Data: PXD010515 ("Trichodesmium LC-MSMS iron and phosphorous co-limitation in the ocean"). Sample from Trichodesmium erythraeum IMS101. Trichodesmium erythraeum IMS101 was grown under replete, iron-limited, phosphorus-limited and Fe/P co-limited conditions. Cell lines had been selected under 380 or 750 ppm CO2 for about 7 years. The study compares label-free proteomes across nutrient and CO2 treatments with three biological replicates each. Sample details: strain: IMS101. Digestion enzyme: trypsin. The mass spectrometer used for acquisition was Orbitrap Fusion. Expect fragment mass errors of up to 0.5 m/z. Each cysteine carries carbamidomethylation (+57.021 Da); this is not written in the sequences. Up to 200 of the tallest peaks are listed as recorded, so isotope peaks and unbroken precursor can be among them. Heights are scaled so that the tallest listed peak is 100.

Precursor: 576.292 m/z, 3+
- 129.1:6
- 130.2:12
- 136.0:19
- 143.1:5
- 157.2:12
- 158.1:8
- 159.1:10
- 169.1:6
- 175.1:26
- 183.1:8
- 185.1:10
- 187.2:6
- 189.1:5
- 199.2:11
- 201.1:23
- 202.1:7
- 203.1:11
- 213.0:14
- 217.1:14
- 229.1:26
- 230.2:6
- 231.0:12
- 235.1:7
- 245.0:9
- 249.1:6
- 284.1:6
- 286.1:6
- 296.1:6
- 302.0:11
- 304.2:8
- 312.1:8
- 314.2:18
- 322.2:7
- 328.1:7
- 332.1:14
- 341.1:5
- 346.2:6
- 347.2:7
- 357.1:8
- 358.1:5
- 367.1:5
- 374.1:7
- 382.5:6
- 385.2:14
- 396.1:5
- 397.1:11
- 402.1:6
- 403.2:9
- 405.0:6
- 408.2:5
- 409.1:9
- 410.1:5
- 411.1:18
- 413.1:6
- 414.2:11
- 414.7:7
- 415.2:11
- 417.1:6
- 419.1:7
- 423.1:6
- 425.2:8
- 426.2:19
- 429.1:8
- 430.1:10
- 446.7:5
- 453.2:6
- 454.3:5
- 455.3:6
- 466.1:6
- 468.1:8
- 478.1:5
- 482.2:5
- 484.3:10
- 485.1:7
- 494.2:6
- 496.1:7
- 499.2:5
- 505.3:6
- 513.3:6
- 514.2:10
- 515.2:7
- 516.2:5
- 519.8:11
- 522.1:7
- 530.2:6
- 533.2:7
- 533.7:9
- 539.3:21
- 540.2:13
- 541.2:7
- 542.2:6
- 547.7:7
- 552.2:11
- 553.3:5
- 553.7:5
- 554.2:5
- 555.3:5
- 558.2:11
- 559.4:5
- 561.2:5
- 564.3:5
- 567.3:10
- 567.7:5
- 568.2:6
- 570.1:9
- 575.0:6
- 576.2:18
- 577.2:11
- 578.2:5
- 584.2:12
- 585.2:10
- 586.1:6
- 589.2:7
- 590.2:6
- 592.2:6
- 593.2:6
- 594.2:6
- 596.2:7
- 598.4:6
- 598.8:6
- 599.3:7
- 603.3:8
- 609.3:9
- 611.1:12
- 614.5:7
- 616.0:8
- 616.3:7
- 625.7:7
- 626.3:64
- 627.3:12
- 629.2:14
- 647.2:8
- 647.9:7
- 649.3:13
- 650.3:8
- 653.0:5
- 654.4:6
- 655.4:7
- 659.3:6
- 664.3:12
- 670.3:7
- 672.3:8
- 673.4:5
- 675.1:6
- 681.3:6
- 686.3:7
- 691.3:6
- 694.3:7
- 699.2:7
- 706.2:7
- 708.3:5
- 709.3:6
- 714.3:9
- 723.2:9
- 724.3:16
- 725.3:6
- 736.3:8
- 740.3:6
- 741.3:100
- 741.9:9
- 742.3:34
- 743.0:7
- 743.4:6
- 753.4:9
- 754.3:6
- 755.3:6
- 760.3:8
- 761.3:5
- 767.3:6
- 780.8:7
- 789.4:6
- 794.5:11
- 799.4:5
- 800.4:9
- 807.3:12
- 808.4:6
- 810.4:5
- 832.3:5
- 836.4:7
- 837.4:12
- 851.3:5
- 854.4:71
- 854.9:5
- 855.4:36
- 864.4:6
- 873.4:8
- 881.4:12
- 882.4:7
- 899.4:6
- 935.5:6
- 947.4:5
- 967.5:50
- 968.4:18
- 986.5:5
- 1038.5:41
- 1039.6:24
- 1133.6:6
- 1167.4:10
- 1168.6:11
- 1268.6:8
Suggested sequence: IDETTEALIDSINHR [secure]
PTMs: none
Calculated mass: 1725.8533 Da
Matched intensity: 31%
Bonds covered: 13 of 14
Protein match: Uncharacterized protein (Tery_1512, Q115M7)
Protein positions: 218-232
Observed mass: 1725.854 Da
Residues the ladder does not order: E3-T4
Assigned peaks: 175.1 -> y1; 312.1 -> y2; 426.2 -> y3; 539.3 -> y4; 626.3 -> y5; 741.3 -> y6; 854.4 -> y7; 967.5 -> y8; 484.3 -> y8++; 1038.5 -> y9; 519.8 -> y9++; 584.2 -> y10++; 1268.6 -> y11; 807.3 -> y14++; 229.1 -> b2; 760.3 -> b7; 873.4 -> b8; 986.5 -> b9; 609.3 -> y5-NH3; 724.3 -> y6-NH3; 837.4 -> y7-NH3; 201.1 -> a2; 627.3 -> y5 iso1; 725.3 -> y6-NH3 iso1; 968.4 -> y8 iso1; 1039.6 -> y9 iso1